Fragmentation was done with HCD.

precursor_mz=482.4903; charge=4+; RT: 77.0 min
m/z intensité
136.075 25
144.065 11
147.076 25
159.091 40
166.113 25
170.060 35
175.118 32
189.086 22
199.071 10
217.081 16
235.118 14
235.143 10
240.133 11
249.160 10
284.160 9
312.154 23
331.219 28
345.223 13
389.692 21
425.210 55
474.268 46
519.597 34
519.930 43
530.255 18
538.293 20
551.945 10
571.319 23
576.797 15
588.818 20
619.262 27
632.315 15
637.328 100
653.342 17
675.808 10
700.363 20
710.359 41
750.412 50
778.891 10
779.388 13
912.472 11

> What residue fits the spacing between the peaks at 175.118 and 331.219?
gap=156.101; residue=arginine (R); residue mass=156.101

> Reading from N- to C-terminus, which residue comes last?
R, arginine.

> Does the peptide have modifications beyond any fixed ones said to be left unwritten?
Nope.

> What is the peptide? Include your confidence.
WSPHNETILASSGTDRR
How sure: very strong

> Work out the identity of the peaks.
159.091 imm W | 166.113 y_2(2+) | 175.118 y_1 | 331.219 y_2 | 389.692 y_7(2+) | 425.210 y_8(2+) | 519.597 y_14(3+) | 519.930 y_14(3+) M+1 | 538.293 y_10(2+) | 551.945 y_15(3+) | 588.818 y_11(2+) | 653.342 y_12(2+) | 710.359 y_13(2+) | 778.891 y_14(2+) | 779.388 y_14(2+) M+1

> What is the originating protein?
Histone-binding protein RBBP4 (RBBP4, Q09028), residues 325 to 341; it is shared, with other genes numbering 1.

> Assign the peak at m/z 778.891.
The peak at m/z 778.891 is the ion y_14(2+), which here means the last 14 residues (HNETILASSGTDRR), charge 2+.

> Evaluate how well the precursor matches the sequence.
A theoretical m/z of 482.4909 puts the error at -1.2 ppm.

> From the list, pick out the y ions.
y1, y2, y7, y8, y10, y11, y12, y13, y14 and y15.